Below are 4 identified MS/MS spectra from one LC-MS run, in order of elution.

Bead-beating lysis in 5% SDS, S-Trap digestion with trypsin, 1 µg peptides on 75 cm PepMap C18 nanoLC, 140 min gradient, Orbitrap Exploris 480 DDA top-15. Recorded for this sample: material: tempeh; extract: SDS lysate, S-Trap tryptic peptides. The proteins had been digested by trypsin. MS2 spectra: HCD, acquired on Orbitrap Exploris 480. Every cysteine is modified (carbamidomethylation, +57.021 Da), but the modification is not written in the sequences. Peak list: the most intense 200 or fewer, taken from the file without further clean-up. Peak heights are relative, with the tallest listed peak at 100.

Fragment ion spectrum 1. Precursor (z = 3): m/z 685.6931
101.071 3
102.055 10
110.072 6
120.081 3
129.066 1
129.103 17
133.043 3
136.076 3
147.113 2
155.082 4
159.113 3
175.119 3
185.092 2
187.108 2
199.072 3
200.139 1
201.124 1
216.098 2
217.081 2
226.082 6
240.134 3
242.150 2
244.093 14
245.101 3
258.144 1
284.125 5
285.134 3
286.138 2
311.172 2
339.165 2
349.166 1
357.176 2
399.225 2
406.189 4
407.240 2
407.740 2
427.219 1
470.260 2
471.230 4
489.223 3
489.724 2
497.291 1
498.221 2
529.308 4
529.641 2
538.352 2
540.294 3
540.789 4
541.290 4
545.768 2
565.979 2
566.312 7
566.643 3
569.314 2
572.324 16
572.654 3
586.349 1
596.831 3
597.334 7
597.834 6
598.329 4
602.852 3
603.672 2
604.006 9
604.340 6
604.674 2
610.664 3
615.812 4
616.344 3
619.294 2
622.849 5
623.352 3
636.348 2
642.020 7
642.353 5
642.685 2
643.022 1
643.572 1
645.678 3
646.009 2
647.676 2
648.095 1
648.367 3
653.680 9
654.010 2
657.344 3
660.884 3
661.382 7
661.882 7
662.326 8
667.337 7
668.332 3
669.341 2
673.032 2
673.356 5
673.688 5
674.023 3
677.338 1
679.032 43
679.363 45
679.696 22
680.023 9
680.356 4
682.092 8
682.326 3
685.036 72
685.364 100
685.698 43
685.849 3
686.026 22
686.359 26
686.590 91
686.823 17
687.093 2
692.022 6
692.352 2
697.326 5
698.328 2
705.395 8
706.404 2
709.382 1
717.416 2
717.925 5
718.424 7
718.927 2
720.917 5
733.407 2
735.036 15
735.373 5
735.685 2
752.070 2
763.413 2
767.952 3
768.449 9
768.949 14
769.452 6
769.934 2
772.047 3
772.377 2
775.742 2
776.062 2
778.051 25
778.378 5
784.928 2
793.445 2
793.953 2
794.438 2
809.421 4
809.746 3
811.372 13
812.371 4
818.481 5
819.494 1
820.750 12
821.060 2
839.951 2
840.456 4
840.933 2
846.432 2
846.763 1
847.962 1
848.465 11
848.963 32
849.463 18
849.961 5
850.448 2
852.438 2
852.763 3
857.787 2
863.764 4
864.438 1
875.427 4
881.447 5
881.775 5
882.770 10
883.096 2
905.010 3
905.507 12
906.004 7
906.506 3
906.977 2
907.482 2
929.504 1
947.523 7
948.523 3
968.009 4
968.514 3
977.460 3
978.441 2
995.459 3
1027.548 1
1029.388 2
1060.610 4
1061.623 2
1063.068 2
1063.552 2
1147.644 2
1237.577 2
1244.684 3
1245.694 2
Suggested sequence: ARENPENPSIELGPEFKK
Estimated confidence: 90%
Modifications: none
Peak labels:
102.055 Imm-E
120.081 Imm-F
129.103 y1-H2O
147.113 y1
349.166 b6++
406.189 b7++
471.230 b4
489.223 b9-H2O++
489.724 b9-H2O++ isotope
545.768 b10-H2O++
619.294 b11++
622.849 y11++
623.352 y11++ isotope
648.367 y5
697.326 b6
698.328 b6 isotope
705.395 y6
706.404 y6 isotope
811.372 b7
812.371 b7 isotope
818.481 y7
840.933 y15-H2O++
929.504 y8-H2O
947.523 y8
948.523 y8 isotope
977.460 b9-H2O
978.441 b9-NH3
995.459 b9
1060.610 y9
1147.644 y10
1237.577 b11
1244.684 y11
1245.694 y11 isotope

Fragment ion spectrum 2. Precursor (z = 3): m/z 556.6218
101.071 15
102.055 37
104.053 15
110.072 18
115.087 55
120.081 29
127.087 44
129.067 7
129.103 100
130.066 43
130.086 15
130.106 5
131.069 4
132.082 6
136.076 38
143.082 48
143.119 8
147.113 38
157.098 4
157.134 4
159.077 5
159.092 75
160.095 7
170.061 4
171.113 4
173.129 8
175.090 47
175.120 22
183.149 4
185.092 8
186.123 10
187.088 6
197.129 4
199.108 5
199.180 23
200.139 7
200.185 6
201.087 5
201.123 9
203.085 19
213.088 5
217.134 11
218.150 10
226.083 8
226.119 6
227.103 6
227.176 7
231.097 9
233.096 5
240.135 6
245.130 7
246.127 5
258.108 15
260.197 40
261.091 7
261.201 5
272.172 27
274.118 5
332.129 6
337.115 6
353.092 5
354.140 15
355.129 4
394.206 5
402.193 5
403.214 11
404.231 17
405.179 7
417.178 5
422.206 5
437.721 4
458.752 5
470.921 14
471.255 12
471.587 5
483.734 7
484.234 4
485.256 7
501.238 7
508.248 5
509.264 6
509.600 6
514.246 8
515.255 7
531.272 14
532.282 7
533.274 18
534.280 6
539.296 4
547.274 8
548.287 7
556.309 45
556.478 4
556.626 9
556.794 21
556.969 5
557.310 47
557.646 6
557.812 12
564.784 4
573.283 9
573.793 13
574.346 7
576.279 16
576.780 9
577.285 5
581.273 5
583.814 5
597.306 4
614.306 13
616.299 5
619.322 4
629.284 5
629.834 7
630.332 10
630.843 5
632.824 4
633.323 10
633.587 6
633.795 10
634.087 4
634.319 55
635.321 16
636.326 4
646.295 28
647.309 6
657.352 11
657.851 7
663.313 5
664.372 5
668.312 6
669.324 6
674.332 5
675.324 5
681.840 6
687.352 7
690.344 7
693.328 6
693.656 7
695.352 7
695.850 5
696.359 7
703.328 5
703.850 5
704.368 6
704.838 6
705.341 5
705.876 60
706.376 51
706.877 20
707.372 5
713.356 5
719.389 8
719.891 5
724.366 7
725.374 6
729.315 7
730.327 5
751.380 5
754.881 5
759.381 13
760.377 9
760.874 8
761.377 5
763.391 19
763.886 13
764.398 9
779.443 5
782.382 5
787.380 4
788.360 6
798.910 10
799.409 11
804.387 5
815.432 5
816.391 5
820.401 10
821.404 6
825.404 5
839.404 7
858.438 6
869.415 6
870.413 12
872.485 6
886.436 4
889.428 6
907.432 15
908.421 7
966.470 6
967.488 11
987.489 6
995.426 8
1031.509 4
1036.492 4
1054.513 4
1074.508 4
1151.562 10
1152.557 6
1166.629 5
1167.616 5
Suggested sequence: AADPFAKKDWYDIK
Estimated confidence: 99%
Modifications: none
Peak labels:
115.087 a2
120.081 Imm-F
129.103 y1-H2O
130.086 y1-NH3
130.106 y1-H2O isotope
136.076 Imm-Y
143.082 b2
147.113 y1
159.092 Imm-W
160.095 Imm-W isotope
258.108 b3
260.197 y2
261.201 y2 isotope
470.921 y11+++
471.255 y11+++ isotope
471.587 y11+++ 2nd isotope
509.264 y12+++
509.600 y12+++ isotope
539.296 y8-H2O++
583.814 y9++
647.309 b11++
657.352 y10++
657.851 y10++ isotope
704.838 b12++
705.341 b12++ isotope
705.876 y11++
706.376 y11++ isotope
706.877 y11++ 2nd isotope
724.366 y5
725.374 y5 isotope
754.881 y12-NH3++
763.391 y12++
763.886 y12++ isotope
798.910 y13++
799.409 y13++ isotope
839.404 y6
967.488 y7
1166.629 y9
Probable co-eluting peptide: AMETGKDGKEAAESWTEWAK/4 at m/z 557.01, with b2 203.085, y2 218.150, b3 332.129, y3 404.231, y4 533.274, y5 634.319, y6 820.401, y7 907.432

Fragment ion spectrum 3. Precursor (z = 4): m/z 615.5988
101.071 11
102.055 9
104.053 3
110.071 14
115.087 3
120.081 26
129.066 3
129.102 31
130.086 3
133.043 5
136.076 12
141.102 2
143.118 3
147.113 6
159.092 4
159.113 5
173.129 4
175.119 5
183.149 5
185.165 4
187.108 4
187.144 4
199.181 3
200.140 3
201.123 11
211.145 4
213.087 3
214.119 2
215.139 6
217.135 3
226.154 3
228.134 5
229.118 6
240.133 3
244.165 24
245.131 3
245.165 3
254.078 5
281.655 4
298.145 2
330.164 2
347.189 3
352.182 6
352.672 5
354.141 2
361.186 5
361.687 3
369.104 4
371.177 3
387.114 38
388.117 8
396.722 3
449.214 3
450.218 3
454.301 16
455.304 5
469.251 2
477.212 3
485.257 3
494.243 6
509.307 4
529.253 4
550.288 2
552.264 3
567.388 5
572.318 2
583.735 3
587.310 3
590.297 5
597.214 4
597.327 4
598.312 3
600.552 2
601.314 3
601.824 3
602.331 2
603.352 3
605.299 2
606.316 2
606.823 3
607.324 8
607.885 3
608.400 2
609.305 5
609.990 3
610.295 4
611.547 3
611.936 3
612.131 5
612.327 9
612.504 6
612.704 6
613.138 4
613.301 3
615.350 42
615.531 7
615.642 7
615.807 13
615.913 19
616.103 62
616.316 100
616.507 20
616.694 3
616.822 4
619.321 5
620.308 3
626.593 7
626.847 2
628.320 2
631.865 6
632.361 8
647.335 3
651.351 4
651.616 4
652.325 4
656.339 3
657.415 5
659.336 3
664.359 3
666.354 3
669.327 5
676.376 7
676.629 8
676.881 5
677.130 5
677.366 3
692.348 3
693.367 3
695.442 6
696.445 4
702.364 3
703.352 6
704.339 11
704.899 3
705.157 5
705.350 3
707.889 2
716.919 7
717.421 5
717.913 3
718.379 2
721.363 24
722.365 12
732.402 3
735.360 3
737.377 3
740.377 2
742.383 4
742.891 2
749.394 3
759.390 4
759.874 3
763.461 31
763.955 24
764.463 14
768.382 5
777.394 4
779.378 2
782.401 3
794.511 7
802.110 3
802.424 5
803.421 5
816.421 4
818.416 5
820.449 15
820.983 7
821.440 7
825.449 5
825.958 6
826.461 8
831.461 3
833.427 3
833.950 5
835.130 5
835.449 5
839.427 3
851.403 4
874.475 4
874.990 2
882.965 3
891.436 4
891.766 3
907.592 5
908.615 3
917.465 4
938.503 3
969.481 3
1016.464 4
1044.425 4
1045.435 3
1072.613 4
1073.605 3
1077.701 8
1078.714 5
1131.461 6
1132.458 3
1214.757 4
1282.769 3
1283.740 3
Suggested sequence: QVHELNVNPDVHGILVQLPLPK
Estimated confidence: 99%
Modifications: none
Peak labels:
101.071 a1
102.055 Imm-E
110.071 Imm-H
129.102 y1-H2O
130.086 y1-NH3
147.113 y1
200.140 a2
226.154 y2-H2O
228.134 b2
244.165 y2
347.189 b3-H2O
352.182 b6-H2O++
352.672 b6-NH3++
361.186 b6++
361.687 b6++ isotope
449.214 PDVH internal
454.301 y4
455.304 y4 isotope
477.212 b4-NH3
494.243 b4
509.307 y14+++
567.388 y5
590.297 b5-NH3
607.324 b5
607.885 y11++
619.321 PDVHGI internal
657.415 y12++
693.367 a6
695.442 y6
696.445 y6 isotope
703.352 b6-H2O
704.339 b6-NH3
721.363 b6
722.365 b6 isotope
763.461 y14++
768.382 b14-NH3++
794.511 y7
802.424 b7-H2O
803.421 b7-H2O isotope
833.427 b15++
874.475 b16-NH3++
882.965 b16++
907.592 y8
938.503 b17-NH3++
1077.701 y10
1078.714 y10 isotope
1214.757 y11

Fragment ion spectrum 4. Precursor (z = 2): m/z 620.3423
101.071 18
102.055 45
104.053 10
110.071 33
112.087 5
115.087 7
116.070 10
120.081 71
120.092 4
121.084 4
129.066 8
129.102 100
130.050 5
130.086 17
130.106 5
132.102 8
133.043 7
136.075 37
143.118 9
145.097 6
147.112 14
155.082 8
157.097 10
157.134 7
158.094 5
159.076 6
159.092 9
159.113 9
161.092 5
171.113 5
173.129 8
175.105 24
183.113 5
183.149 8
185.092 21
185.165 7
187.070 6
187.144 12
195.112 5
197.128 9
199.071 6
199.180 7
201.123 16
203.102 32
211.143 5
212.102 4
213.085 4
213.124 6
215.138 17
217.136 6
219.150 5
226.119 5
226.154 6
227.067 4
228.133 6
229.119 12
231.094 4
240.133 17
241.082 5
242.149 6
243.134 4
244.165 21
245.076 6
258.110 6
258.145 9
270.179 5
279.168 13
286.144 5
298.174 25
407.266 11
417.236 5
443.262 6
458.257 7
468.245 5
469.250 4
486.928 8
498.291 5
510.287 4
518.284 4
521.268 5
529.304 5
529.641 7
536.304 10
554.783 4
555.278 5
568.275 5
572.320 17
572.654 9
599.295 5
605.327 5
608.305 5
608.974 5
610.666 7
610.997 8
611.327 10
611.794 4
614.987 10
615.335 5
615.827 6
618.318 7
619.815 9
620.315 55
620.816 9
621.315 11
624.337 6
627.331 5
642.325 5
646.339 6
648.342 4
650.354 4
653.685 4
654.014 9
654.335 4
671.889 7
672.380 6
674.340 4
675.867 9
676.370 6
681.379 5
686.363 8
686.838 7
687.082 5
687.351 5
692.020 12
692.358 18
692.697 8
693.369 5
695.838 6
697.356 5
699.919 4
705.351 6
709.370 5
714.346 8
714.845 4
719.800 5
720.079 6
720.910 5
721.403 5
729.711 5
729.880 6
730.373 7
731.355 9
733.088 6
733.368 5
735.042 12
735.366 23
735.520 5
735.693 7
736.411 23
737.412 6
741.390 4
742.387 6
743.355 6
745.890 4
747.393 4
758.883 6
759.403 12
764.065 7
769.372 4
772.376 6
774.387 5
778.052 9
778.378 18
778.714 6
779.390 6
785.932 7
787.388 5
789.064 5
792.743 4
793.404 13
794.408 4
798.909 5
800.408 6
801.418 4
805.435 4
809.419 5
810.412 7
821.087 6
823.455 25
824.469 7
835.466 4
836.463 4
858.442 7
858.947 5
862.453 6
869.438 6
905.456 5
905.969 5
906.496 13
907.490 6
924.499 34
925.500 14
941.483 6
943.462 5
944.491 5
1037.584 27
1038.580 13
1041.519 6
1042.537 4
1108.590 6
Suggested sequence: TTLTSSIEKFL
Estimated confidence: 99%
Modifications: none
Peak labels:
102.055 Imm-E
120.081 Imm-F
121.084 Imm-F isotope
132.102 y1
175.105 a2
185.092 b2-H2O
203.102 b2
279.168 y2
298.174 b3-H2O
407.266 y3
417.236 b4
458.257 SIEK internal
510.287 y9-H2O++
536.304 y4
611.327 prec-H2O++
686.363 b7-H2O
736.411 y6
737.412 y6 isotope
805.435 y7-H2O
823.455 y7
906.496 y8-H2O
924.499 y8
925.500 y8 isotope
944.491 b9-NH3
1037.584 y9
1038.580 y9 isotope
1108.590 b10